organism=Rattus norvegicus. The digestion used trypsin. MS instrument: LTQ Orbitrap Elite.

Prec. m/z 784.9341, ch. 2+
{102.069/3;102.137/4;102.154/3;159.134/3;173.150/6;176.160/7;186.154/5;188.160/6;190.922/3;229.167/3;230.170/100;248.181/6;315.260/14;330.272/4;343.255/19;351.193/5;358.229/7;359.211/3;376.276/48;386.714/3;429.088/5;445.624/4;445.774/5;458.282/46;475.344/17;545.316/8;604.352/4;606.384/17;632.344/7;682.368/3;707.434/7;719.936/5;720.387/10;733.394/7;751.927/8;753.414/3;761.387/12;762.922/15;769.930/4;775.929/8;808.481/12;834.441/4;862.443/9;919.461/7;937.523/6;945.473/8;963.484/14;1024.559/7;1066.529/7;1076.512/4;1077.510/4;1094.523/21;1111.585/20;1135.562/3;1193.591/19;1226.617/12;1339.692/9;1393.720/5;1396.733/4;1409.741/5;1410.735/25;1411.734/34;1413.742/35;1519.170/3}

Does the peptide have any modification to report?
Yes (a TMT 6/10/11-plex tag on the N-terminus and a TMT 6/10/11-plex tag on K10).

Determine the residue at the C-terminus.
K (lysine).

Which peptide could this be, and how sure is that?
1. [TMT6plex]-LDSSETTMVK[TMT6plex] 0.99

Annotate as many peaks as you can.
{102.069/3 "unknown";102.137/4 "unknown";102.154/3 "unknown";159.134/3 "unknown";173.150/6 "unknown";176.160/7 "unknown";186.154/5 "unknown";188.160/6 "unknown";190.922/3 "unknown";229.167/3 "unknown";230.170/100 "intact tag";248.181/6 "unknown";315.260/14 "a1+";330.272/4 "unknown";343.255/19 "b1+";351.193/5 "unknown";358.229/7 "unknown";359.211/3 "unknown";376.276/48 "y1+";386.714/3 "unknown";429.088/5 "unknown";445.624/4 "unknown";445.774/5 "unknown";458.282/46 "b2+";475.344/17 "y2+";545.316/8 "b3+";604.352/4 "a4+";606.384/17 "y3+";632.344/7 "b4+";682.368/3 "unknown";707.434/7 "y4+";719.936/5 "unknown";720.387/10 "unknown";733.394/7 "a5+";751.927/8 "unknown";753.414/3 "unknown";761.387/12 "b5+";762.922/15 "unknown";769.930/4 "unknown";775.929/8 "prec-H2O++";808.481/12 "y5+";834.441/4 "a6+";862.443/9 "b6+";919.461/7 "unknown";937.523/6 "y6+";945.473/8 "b7-H2O+";963.484/14 "b7+";1024.559/7 "y7+";1066.529/7 "a8+";1076.512/4 "b8-H2O+";1077.510/4 "b8-H2O+ isotope";1094.523/21 "b8+";1111.585/20 "y8+";1135.562/3 "unknown";1193.591/19 "b9+";1226.617/12 "y9+";1339.692/9 "unknown";1393.720/5 "unknown";1396.733/4 "unknown";1409.741/5 "unknown";1410.735/25 "unknown";1411.734/34 "unknown";1413.742/35 "unknown";1519.170/3 "unknown"}

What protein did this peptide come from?
SUMO-activating enzyme subunit 1 (Sae1, Q6AXQ0), residues 202 to 211 (other genes whose proteins hold it: 1).